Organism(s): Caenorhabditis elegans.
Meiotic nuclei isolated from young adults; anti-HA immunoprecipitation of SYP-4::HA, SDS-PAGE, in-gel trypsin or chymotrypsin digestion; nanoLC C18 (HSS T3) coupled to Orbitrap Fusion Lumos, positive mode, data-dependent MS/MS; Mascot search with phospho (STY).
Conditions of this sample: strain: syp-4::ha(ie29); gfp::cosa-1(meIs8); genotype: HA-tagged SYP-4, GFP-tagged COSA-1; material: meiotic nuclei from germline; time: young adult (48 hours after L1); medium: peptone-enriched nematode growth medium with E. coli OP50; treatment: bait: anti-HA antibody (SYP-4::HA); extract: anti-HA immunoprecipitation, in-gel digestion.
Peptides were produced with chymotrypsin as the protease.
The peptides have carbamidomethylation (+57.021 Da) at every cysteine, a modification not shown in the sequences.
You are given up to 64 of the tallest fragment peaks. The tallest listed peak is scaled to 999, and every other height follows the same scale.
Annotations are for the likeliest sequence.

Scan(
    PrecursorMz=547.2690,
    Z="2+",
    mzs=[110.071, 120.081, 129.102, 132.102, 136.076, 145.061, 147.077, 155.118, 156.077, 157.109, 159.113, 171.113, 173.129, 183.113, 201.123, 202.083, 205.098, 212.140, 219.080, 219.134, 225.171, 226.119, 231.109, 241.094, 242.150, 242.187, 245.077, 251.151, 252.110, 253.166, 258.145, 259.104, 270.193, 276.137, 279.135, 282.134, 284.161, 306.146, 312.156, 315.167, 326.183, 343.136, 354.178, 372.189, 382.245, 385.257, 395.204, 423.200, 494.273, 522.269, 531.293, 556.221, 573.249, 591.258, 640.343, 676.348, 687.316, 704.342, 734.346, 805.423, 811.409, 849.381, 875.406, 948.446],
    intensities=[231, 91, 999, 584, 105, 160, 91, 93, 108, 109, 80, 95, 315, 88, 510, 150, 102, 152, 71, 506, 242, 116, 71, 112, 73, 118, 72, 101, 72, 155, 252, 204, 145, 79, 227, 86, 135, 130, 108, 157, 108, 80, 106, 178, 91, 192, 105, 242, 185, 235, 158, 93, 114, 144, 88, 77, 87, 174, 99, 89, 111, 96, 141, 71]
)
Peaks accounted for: 132.102 y_1 +L, 219.134 y_2 +S, 276.137 b_2 +KM[Oxidation], 591.258 b_5 +NNS, 704.342 b_6 +L, 875.406 b_9 +GGG, 201.123 y_2-H2O, 258.145 y_3-H2O, 315.167 y_4-H2O, 372.189 y_5-H2O, 212.140 b_2-CH4SO, 326.183 b_3-CH4SO, 573.249 b_5-H2O, 640.343 b_6-CH4SO, 687.316 b_6-NH3, 811.409 b_9-CH4SO, 676.348 a_6, 202.083 int GGS, 259.104 int GGGS
Sequence: KM[Oxidation]NNSLGGGSL
Reliability: 99%
Modified residues: oxidation on M2
Elemental formula: C43H76N14O17S
Calculated mass: 1092.5234 Da
Backbone bonds with an ion: 5 of 10
Protein: ATP synthase subunit alpha, mitochondrial (atp-1, Q9XXK1)
Observed mass: 1092.523 Da
Peptide ends: one end was not made by the enzyme
Residues the ladder does not order: K1-M2, N3-S5